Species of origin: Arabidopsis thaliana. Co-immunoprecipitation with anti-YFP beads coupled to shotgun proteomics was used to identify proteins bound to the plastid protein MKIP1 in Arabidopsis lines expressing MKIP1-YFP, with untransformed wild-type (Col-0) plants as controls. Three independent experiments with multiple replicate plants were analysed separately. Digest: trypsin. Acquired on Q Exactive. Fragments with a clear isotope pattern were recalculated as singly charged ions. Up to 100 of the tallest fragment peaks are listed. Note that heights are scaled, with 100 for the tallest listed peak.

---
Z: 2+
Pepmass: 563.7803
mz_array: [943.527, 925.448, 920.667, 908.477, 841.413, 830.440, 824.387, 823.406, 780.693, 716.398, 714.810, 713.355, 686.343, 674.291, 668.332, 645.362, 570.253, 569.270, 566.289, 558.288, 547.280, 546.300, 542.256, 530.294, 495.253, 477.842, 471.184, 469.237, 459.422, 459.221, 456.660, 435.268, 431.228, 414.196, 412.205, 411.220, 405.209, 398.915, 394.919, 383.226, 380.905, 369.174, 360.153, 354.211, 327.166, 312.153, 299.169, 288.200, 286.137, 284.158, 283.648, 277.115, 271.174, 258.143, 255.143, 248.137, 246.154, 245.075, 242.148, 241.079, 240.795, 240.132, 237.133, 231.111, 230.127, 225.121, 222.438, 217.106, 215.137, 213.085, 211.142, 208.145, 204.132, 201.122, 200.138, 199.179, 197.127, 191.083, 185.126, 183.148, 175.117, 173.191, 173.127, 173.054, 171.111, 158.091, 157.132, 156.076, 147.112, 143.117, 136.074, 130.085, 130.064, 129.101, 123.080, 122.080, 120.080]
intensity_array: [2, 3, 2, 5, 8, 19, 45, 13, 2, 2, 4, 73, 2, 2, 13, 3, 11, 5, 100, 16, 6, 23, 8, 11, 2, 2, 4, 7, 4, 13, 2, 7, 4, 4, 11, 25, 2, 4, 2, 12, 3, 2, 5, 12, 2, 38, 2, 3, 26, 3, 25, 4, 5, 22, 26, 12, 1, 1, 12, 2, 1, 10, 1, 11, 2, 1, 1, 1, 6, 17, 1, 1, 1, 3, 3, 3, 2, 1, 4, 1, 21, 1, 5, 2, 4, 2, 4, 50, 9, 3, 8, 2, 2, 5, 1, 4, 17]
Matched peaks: 120.080 immonium F; 143.117 GI-CO internal; 156.076 y1; 171.111 GI internal; 173.054 b2; 213.085 PD internal; 237.133 y2-H2O; 242.148 IQ internal; 255.143 y2; 258.143 a3; 283.648 y5++; 286.137 b3; 299.169 GIQ internal; 312.153 PDV internal; 354.211 y3; 360.153 FPD internal; 411.220 PDVV internal; 412.205 y7-H2O++; 414.196 b4; 459.221 FPDV internal; 469.237 y4; 566.289 y5; 713.355 y6; 823.406 y7-H2O; 824.387 y7-NH3; 841.413 y7
Proposed sequence: DGIQFPDVVH, probability 99%
Modifications: none; Calculated monoisotopic mass: 1125.5455 Da; Error: +0.5 ppm; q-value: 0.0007; Measured neutral mass: 1125.546 Da; Cleavage: one end was not made by the enzyme